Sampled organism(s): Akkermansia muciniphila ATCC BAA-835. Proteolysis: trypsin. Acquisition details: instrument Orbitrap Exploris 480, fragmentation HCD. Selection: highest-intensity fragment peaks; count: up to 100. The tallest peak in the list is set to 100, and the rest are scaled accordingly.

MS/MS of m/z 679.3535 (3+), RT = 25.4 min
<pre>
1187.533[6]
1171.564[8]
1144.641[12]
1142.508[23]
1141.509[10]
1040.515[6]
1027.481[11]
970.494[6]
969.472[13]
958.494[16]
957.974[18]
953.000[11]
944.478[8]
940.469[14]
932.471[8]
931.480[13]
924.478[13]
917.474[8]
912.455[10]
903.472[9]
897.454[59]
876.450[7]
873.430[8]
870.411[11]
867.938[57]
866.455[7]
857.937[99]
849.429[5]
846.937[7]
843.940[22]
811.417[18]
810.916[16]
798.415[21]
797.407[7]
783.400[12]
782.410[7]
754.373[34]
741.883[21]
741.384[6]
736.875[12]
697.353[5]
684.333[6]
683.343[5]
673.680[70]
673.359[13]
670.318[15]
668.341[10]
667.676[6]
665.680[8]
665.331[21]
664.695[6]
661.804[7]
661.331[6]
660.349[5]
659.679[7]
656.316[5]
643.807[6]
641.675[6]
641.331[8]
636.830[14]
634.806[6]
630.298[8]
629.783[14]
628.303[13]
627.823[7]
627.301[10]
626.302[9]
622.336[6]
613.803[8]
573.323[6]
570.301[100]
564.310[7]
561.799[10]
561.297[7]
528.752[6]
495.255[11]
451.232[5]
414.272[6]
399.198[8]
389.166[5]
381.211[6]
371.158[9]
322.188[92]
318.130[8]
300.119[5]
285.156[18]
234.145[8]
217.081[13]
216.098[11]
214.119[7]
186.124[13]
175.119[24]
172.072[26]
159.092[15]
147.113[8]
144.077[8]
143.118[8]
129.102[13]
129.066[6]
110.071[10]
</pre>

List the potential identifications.
NGLNINRDQQYRIEFR - very strong

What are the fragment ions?
570.301 is y8(2+) | 857.937 is b14(2+) | 322.188 is y2 | 673.680 is p-17(3+) | 897.454 is b8 | 867.938 is y13-17(2+) | 754.373 is y11-17(2+) | 172.072 is b2 | 175.119 is y1 | 285.156 is b3 | 811.417 is y12-17(2+) iso1 | 810.916 is y12-17(2+) | 924.478 is y14-17(2+) | 736.875 is b12(2+) | 495.255 is b5-17 | 399.198 is b4 | 144.077 is a2 | 866.455 is y6-17 | 564.310 is y4 | 876.450 is y13(2+) | 561.297 is y8-18(2+) | 849.429 is b14-17(2+) | 451.232 is y3 | 697.353 is y10-17(2+)

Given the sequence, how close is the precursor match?
Compared with the calculated m/z (679.3522), the error amounts to +1.9 ppm.

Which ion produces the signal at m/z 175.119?
m/z: 175.119 | Ion: y1 | Description: the last residue (R), charge 1+

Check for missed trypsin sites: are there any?
The number of missed sites is 2: after R7 and R12.